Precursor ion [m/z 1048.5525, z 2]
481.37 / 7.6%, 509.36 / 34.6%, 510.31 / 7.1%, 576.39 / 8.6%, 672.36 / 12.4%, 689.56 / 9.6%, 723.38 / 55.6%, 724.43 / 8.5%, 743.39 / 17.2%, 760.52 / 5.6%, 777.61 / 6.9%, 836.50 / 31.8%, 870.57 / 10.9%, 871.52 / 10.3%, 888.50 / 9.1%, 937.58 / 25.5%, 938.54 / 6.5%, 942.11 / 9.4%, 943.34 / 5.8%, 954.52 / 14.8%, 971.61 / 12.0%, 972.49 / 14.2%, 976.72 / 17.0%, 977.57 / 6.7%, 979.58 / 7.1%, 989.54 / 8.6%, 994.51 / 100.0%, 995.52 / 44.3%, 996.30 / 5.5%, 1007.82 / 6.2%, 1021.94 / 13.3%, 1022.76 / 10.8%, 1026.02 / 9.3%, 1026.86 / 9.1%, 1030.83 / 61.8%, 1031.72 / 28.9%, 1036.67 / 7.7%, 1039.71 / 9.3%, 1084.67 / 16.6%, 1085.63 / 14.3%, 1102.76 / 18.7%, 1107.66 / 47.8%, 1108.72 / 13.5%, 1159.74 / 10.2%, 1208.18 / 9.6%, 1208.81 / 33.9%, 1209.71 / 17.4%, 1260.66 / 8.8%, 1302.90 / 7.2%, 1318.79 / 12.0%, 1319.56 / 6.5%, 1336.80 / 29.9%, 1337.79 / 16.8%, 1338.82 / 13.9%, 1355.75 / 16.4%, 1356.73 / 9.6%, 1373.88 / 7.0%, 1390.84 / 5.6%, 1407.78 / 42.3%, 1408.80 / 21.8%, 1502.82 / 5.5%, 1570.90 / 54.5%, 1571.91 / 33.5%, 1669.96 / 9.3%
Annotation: y9 at 994.51, y6 at 723.38, y14 at 1570.90, y10 at 1107.66, y9 13C at 995.52, y13 at 1407.78, b5-NH3 at 509.36, y11 at 1208.81, y14 13C at 1571.91, y7 at 836.50, y12 at 1336.80, y8 at 937.58, y13 13C at 1408.80, b10 at 1102.76, y11 13C at 1209.71, b7-NH3 at 743.39, y12 13C at 1337.79, b10-H2O at 1084.67, b13-H2O at 1355.75, b9-NH3 at 972.49, y10 13C at 1108.72, b6-NH3 at 672.36, b9-H2O at 971.61, y12-H2O at 1318.79, b8-H2O at 870.57, b11 at 1159.74, b6 at 689.56, y15 at 1669.96, parent-H2O^2 at 1039.71, b8 at 888.50, b12 at 1260.66, b9 at 989.54, y5 at 576.39, y6 13C at 724.43, b5-NH3 13C at 510.31, b13 at 1373.88, y8 13C at 938.54, b7 at 760.52, y13-NH3 at 1390.84, b14-H2O at 1502.82
Peptide matches: {"QLANVYAQTLGTIFTEQAK": "99%"}
Backbone bonds with an ion: 11 of 18 | From protein: Proteasome subunit alpha (prcA, P9WHU1) | Residues: 98-116 | Species: Mycobacterium tuberculosis | Precursor neutral mass: 2095.090 Da | Order not shown by the fragments: Q1-N4, T15-K19

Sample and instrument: Sampled organism(s): Mycobacterium tuberculosis variant bovis BCG. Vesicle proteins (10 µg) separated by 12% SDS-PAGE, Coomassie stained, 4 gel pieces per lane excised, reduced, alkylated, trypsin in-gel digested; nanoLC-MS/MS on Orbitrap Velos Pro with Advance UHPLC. For digestion, trypsin was used. These spectra were measured on LTQ Orbitrap Velos Pro. Fragments were measured at unit resolution, so match them within 0.5 m/z.